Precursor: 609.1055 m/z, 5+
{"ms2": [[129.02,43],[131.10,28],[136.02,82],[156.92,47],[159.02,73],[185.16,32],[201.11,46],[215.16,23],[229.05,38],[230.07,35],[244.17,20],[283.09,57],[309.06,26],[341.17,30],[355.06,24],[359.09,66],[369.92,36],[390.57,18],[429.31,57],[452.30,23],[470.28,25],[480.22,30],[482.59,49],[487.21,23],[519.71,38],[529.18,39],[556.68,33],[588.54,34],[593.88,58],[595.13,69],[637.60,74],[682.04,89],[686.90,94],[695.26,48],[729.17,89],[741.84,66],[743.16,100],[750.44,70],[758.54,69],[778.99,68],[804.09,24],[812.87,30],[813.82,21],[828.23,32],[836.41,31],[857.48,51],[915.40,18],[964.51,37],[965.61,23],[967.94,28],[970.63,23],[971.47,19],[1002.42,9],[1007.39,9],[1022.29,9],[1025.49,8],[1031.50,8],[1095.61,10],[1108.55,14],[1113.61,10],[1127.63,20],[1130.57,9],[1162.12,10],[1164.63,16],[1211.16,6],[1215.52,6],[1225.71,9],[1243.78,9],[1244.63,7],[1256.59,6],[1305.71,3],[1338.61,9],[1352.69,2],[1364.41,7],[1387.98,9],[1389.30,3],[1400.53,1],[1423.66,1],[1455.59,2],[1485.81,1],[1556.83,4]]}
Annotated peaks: a1 129.02 | imm W 159.02 | b2 244.17 | b3 359.09 | y8(2+) 429.31 | y4-NH3 or y14(3+) 487.21 | y15(3+) 519.71 | b10(2+) 593.88 | b11(2+) 637.60 | b12(2+) or y20(3+) 686.90 | b20(3+) 729.17 | y15(2+) 778.99 | b22(3+) 804.09 | b7 828.23 | y8 857.48 | b18(2+) 967.94 | y9 970.63 | y11 1164.63 | b13 1485.81 | y15 1556.83
Call: RSDPGWERSDSVLPASHGHLPQAGSLER - very high, 99%
Bonds covered: 11 of 27 | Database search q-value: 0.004 | Source protein: Misshapen-like kinase 1 (Mink1, Q9JM52) | Species: Mus musculus | Neutral mass: 3040.491 Da | Order not shown by the fragments: R1-S2, P4-E7, R8-D10, V12-L13, P14-H17, P21-Q22, A23-R28

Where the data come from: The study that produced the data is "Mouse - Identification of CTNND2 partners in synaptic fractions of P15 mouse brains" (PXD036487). Source species: Mus musculus. The sample: strain: Swiss; material: brain synaptic membrane fraction; time: postnatal day 15. Enzyme: trypsin. MS2 spectra: HCD, acquired on Orbitrap Fusion. MS2 resolution: low (0.5 m/z tolerance).